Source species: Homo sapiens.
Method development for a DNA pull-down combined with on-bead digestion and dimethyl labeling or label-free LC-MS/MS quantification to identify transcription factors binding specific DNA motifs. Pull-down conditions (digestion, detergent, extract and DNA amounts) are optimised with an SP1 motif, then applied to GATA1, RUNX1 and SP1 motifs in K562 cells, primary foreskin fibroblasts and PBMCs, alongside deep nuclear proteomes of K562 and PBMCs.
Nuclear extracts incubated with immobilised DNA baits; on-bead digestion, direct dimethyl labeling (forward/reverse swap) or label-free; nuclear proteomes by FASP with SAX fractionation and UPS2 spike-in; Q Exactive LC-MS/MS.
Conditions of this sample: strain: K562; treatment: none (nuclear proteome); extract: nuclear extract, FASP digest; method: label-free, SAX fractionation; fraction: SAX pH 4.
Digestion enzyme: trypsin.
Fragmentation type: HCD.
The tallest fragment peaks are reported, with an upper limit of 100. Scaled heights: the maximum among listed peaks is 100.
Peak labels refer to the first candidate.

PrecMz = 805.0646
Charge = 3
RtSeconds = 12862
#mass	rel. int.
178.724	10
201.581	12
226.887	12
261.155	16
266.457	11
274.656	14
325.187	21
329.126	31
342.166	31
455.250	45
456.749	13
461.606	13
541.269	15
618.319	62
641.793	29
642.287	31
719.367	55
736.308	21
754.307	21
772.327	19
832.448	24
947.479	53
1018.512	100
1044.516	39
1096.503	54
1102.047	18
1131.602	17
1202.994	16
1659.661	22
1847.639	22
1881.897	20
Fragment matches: 1018.512 (y10), 618.319 (y6), 719.367 (y7), 1096.503 (b11), 947.479 (y9), 329.126 (b3), 832.448 (y8), 325.187 (internal PLN), 772.327 (b8), 1131.602 (y11), 261.155 (y2)
Possible peptides: {"PAC[+57.0215]PASTSPLNWLADLTSGNVNK": "probable, 90%"}
Modifications: carbamidomethylation on C3; Share of listed intensity explained: 52%; Bond coverage: 10 of 22; Source protein: Lysine-specific demethylase 3A (KDM3A, Q9Y4C1); Organism: Homo sapiens; Neutral mass: 2412.172 Da